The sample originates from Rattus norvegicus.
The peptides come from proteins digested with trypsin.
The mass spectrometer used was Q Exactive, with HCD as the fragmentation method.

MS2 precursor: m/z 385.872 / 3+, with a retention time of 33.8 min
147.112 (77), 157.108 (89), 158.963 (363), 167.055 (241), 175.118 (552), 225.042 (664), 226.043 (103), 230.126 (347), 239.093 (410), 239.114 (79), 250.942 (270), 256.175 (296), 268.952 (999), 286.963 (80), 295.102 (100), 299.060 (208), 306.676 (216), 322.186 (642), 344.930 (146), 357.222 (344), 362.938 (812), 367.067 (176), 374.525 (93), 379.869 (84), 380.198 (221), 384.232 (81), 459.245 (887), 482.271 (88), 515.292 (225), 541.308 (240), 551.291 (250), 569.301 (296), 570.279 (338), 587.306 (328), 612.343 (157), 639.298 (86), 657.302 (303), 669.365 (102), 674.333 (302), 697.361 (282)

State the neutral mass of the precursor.
1154.594 Da, where the mass equals 3 times (m/z − 1.00728).

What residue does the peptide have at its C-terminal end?
R, that is, arginine.

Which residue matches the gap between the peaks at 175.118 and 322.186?
Gap of 147.068 observed, consistent with residue mass 147.068 for phenylalanine (F).

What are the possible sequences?
RVEPSQHFR (99%)

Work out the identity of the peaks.
mz,ion
157.11,y1-H2O
175.12,y1
230.13,y3^2
256.18,b2
322.19,y2
357.22,a3
379.87,prec-H2O^3
380.20,prec-NH3^3
459.25,y3
482.27,b4
541.31,a5
551.29,b5-H2O
569.30,b5
570.28,y4-NH3
587.31,y4
657.30,y5-NH3
669.37,a6
674.33,y5
697.36,b6